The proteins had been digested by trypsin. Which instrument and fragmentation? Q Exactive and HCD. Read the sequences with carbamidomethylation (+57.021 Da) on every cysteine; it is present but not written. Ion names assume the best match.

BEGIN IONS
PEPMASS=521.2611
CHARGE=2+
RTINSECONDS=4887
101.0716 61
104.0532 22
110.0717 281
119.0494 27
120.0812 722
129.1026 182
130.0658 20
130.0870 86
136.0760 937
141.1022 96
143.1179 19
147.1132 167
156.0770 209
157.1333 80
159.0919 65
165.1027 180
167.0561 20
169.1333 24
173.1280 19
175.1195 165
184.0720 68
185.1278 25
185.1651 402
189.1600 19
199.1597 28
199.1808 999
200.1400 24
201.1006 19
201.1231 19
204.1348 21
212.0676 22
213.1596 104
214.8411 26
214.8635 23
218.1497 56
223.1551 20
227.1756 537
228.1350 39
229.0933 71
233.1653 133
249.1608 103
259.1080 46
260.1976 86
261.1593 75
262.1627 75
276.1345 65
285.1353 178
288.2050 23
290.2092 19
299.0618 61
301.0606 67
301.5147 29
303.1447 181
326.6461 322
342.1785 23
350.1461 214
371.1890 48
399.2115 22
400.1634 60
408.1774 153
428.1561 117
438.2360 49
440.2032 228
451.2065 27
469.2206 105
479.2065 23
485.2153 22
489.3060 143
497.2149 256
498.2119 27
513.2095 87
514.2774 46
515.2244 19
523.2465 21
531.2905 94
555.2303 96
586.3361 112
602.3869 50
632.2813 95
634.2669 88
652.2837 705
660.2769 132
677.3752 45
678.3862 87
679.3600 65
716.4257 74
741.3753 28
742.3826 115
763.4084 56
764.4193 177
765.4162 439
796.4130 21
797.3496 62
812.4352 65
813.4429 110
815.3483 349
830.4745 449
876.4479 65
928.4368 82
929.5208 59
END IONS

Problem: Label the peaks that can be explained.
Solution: 156.0770 -> y1 | 303.1447 -> y2 | 440.2032 -> y3 | 555.2303 -> y4 | 652.2837 -> y5 | 326.6461 -> y5++ | 815.3483 -> y6 | 408.1774 -> y6++ | 928.4368 -> y7 | 227.1756 -> b2 | 285.1353 -> y2-H2O | 199.1808 -> a2 | 350.1461 -> internal-PDH | 400.1634 -> internal-DHF | 497.2149 -> internal-PDHF | 513.2095 -> internal-YPDH | 110.0717 -> H immonium | 120.0812 -> F immonium | 136.0760 -> Y immonium

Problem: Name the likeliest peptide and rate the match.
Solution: {"LLYPDHFH": 0.99}

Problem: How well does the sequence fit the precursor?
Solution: The calculated m/z is 521.2613, so the error is -0.3 ppm.

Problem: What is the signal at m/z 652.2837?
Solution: At m/z 652.2837: y5, corresponding to the last 5 residues (PDHFH), charge 1+.

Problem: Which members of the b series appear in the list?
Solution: b2.

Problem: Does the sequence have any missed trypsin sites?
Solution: Zero missed sites.